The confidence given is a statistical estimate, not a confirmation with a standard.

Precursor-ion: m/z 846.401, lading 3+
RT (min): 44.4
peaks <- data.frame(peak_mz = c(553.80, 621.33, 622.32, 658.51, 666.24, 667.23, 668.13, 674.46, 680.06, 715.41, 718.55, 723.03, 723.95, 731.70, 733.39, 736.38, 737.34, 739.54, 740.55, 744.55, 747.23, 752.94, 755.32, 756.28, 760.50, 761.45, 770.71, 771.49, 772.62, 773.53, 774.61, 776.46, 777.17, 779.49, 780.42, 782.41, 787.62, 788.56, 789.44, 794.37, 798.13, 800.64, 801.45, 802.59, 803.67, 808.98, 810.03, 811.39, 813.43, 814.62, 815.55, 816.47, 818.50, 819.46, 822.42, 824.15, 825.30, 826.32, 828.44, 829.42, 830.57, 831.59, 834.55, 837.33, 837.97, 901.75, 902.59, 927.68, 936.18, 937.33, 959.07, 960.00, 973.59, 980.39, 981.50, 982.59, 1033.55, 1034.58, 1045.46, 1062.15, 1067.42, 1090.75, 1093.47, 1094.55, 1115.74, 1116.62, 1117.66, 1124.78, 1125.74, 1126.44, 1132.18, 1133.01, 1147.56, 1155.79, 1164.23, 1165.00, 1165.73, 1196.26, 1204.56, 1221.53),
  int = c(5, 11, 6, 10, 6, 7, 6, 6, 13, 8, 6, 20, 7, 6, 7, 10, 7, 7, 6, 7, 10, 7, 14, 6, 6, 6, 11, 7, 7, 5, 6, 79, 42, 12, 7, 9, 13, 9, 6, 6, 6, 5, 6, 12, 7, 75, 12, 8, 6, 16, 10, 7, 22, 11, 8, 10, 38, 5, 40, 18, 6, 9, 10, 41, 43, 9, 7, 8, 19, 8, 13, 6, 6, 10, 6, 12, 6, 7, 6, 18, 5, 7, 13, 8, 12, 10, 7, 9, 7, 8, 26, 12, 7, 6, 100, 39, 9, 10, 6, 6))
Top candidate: LPPPM(+15.99)DC(+57.02)PAALHQLMLDC(+57.02)WQK
Reliability: high
Modifications: oxidation on M5, carbamidomethylation on C7 and carbamidomethylation on C18; Molecular formula: C111H173N29O31S4; Matched intensity: 36%; Precursor neutral mass: 2536.181 Da; Residues the ladder does not order: P4-D6, C7-L11, M15-L16, C18-W19
Matched peaks: y4 (621.33), y4 M+1 (622.32), b6 (667.23), y10^2 (680.06), b13^2 (723.03), y5 or y11^2 (736.38), y19^3 (776.46), b14^2 (779.49), y20^3 (808.98), b16^2 (901.75), y15^2 (936.18), b17^2 (959.07), y7 (980.39), y7 M+1 (981.50), y8 (1093.47), y8 M+1 (1094.55), y18^2 (1115.74), b19^2 (1132.18), y19^2 (1164.23), b20^2 (1196.26), y9 (1221.53)

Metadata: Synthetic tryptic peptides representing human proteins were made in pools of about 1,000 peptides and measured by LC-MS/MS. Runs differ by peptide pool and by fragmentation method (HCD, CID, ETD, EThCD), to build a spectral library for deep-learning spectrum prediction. The sample: run type: standard; material: synthetic tryptic peptide pool. MS2 spectra: CID, acquired on Orbitrap Fusion ETD. Fragment m/z values are accurate only to about 0.5. No biological sample was used; the peptides were synthesised.